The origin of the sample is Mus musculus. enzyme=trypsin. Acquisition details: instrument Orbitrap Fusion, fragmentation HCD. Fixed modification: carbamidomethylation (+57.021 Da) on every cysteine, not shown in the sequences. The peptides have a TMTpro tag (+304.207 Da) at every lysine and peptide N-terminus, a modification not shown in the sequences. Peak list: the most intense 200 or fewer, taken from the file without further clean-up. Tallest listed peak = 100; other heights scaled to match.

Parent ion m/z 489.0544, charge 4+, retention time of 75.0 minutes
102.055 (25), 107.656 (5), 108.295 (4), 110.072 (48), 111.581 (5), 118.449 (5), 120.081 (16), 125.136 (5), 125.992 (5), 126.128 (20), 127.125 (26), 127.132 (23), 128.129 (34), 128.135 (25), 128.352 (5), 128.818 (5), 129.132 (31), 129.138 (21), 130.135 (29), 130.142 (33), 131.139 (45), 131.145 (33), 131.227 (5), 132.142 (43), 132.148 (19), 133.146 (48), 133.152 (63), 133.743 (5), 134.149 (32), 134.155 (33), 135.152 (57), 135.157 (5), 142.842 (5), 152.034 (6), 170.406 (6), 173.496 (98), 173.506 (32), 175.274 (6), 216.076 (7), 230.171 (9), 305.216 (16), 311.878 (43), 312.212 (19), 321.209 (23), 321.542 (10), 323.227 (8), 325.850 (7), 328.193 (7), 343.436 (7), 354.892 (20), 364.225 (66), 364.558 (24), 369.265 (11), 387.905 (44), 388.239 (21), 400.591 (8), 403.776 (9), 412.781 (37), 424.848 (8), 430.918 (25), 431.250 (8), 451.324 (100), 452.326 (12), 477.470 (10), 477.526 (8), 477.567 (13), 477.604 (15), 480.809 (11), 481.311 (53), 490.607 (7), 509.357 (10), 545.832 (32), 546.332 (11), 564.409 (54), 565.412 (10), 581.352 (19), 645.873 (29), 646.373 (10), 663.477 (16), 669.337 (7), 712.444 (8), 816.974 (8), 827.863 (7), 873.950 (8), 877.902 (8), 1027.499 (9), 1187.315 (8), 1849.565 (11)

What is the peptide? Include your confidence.
KSHEAEVLK (0.99)

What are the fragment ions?
102.06 → imm. E
110.07 → imm. H
126.13 → reporter
127.13 → reporter
127.13 → reporter
128.13 → reporter
128.14 → reporter
129.13 → reporter
129.14 → reporter
130.14 → reporter
130.14 → reporter
131.14 → reporter
131.15 → reporter
132.14 → reporter
132.15 → reporter
133.15 → reporter
133.15 → reporter
134.15 → reporter
134.16 → reporter
135.15 → reporter
135.16 → reporter
305.22 → intact tag
321.21 → b3+++
321.54 → b3+++ isotope
364.23 → b4+++
364.56 → b4+++ isotope
369.27 → b1++
387.91 → b5+++
388.24 → b5+++ isotope
403.78 → b2-H2O++
412.78 → b2++
430.92 → b6+++
431.25 → b6+++ isotope
451.32 → y1
452.33 → y1 isotope
481.31 → b3++
545.83 → b4++
546.33 → b4++ isotope
564.41 → y2
565.41 → y2 isotope
581.35 → b5++
645.87 → b6++
646.37 → b6++ isotope
663.48 → y3

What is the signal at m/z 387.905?
m/z 387.905, ion b5+++, the first 5 residues (KSHEA), charge 3+.

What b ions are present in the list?
b1, b2, b3, b4, b5 and b6.